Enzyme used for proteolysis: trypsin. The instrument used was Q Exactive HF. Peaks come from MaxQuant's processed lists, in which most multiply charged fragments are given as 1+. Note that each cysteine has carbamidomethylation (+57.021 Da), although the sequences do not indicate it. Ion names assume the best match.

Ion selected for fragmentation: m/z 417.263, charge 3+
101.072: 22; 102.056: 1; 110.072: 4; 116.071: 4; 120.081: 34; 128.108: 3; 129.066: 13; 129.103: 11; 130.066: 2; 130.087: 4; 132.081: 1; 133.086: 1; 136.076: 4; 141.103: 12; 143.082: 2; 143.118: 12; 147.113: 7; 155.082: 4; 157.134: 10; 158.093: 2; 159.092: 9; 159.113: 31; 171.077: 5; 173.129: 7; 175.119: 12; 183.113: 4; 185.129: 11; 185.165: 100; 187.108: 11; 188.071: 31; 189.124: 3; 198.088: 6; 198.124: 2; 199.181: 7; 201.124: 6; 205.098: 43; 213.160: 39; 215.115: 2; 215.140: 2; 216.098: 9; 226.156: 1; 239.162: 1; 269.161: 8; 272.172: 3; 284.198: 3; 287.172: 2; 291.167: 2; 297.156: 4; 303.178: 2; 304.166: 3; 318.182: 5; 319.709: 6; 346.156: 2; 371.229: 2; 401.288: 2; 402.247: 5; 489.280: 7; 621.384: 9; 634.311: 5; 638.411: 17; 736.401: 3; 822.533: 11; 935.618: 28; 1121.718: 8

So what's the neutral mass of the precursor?
1248.767 Da, the result of (m/z minus 1.00728) times 3.

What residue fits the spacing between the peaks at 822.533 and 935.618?
The step is 113.085; leucine or isoleucine (L/I) has residue mass 113.084 and matches it.

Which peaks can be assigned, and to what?
175.119 (y1), 272.172 (y2), 638.411 (y5), 319.709 (y5 2+), 822.533 (y7), 935.618 (y8), 1121.718 (y10), 129.066 (b2), 216.098 (b3), 158.093 (y1-NH3), 621.384 (y5-NH3), 198.088 (b3-H2O), 297.156 (b4-H2O), 101.072 (a2), 284.198 (int VLA), 371.229 (int ASVL)

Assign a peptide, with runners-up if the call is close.
#1 GASVLALPLRPR (confident, 99%)

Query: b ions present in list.
b2 and b3.

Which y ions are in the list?
y1, y2, y5, y7, y8 and y10.

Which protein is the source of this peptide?
Ribosomal oxygenase 1 (Riox1, Q9JJF3), residues 30 to 41.